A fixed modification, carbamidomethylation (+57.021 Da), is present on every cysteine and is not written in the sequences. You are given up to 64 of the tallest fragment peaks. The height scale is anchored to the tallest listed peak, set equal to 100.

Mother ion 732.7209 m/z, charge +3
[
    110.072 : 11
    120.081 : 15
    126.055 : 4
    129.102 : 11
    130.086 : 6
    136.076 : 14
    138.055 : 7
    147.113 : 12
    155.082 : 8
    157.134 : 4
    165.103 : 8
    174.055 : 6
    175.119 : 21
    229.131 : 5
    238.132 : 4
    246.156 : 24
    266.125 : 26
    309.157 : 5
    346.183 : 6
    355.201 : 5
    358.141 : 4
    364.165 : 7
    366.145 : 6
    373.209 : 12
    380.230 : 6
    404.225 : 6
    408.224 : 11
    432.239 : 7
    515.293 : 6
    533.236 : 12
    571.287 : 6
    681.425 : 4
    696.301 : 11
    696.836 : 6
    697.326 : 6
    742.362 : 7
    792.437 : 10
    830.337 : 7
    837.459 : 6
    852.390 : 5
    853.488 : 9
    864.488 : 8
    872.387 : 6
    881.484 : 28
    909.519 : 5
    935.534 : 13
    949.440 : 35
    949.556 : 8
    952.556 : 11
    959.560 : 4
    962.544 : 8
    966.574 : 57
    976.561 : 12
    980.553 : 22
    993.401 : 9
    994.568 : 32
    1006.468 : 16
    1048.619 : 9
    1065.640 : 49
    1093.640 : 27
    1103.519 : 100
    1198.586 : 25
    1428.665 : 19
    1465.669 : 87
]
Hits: {"RETKPPTAIVPGPGVYCPEK": "99%"}
Monoisotopic mass: 2195.1409 Da
Backbone bonds with an ion: 12 of 19
Residues the ladder does not order: R1-K4, T7-A8, G14-V15, P18-E19
Assignments:
y1: 147.11
y3: 373.21
y4: 533.24
y5: 696.30
y7: 852.39
y8: 949.44
y9: 1006.47
y10: 1103.52
b4: 515.29
b6^2+: 355.20
b8: 881.48
b9: 994.57
b10: 1093.64
y1-H2O: 129.10
y1-NH3: 130.09
b7-H2O: 792.44
b8-H2O^2+: 432.24
b9-H2O: 976.56
a8: 853.49
a9: 966.57
a10: 1065.64
internal PGPG: 309.16
internal PGPGV: 408.22
internal PGPGVY: 571.29
imm Y: 136.08

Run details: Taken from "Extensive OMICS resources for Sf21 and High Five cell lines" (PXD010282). The study's record names Spodoptera frugiperda and Trichoplusia ni. Experimental condition: strain: Sf21; material: cells; extract: tryptic peptides, high pH reversed-phase prefractionated; method: MaxQuant Andromeda peak list, HCD FTMS. Protease used: trypsin. Multiply charged fragments may be listed at their singly charged m/z, since the data were charge-deconvoluted.